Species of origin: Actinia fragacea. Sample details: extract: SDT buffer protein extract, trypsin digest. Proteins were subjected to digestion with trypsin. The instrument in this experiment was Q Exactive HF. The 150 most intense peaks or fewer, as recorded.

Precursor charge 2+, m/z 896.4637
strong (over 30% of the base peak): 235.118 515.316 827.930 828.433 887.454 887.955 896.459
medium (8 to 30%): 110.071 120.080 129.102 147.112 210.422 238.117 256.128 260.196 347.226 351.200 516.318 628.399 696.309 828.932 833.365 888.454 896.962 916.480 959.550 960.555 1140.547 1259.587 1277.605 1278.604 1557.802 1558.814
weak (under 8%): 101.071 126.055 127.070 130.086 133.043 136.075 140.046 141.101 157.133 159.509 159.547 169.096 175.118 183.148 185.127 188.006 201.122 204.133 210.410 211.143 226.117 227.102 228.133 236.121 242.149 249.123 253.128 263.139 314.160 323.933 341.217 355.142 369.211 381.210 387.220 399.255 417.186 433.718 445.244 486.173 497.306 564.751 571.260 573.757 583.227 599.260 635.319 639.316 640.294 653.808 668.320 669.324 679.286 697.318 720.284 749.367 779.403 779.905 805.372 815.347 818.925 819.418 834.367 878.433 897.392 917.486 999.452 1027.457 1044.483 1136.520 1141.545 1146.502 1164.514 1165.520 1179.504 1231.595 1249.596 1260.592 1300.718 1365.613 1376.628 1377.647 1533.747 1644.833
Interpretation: HPPC(cam)NNIPSFLPASLK
Chance of being right: 0.99
Other contenders: nothing close
Formula: C81H126N22O22S
Monoisotopic mass: 1790.9138 Da
Error: -0.5 ppm
Share of listed intensity explained: 79%
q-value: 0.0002
Protein match: Failed axon connections homolog (LOC116292858, A0A6P8HM51)
Residues: 71-86
Residues the ladder does not order: P3-C4, P8-F10, P12-A13
Identified fragments: 147.112 is y1; 260.196 is y2; 347.226 is y3; 515.316 is y5; 628.399 is y6; 959.550 is y9; 1300.718 is y12; 1557.802 is y14; 779.403 is y14(2+); 827.930 is y15(2+); 235.118 is b2; 720.284 is b6; 833.365 is b7; 1164.514 is b10; 1277.605 is b11; 129.102 is y1-H2O; 130.086 is y1-NH3; 497.306 is y5-H2O; 818.925 is y15-H2O(2+); 314.160 is b3-H2O; 1146.502 is b10-H2O; 573.757 is b10-H2O(2+); 1259.587 is b11-H2O; 805.372 is a7; 1136.520 is a10; 887.454 is parent-H2O(2+); 896.459 is parent(2+); 141.101 is PA-CO internal; 169.096 is PA internal; 183.148 is IP-CO internal; 201.122 is SL internal; 211.143 is IP internal; 228.133 is NI internal; 238.117 is PAS-H2O internal; 256.128 is PAS internal; 355.142 is PPC(cam) internal; 369.211 is LPAS internal; 445.244 is IPSF internal; 486.173 is PC(cam)NN internal; 583.227 is PPC(cam)NN internal; 599.260 is PC(cam)NNI internal; 696.309 is PPC(cam)NNI internal; 110.071 is imm(H); 120.080 is imm(F); 133.043 is imm(C(cam)); 236.121 is b2 13C; 516.318 is y5 13C; 697.318 is PPC(cam)NNI internal 13C; 779.905 is y14(2+) 13C; 828.433 is y15(2+) 13C; 828.932 is y15(2+) 13C2; 834.367 is b7 13C; 887.955 is parent-H2O(2+) 13C; 888.454 is parent-H2O(2+) 13C2; 896.962 is parent(2+) 13C; 960.555 is y9 13C; 1165.520 is b10 13C; 1260.592 is b11-H2O 13C; 1278.604 is b11 13C; 1558.814 is y14 13C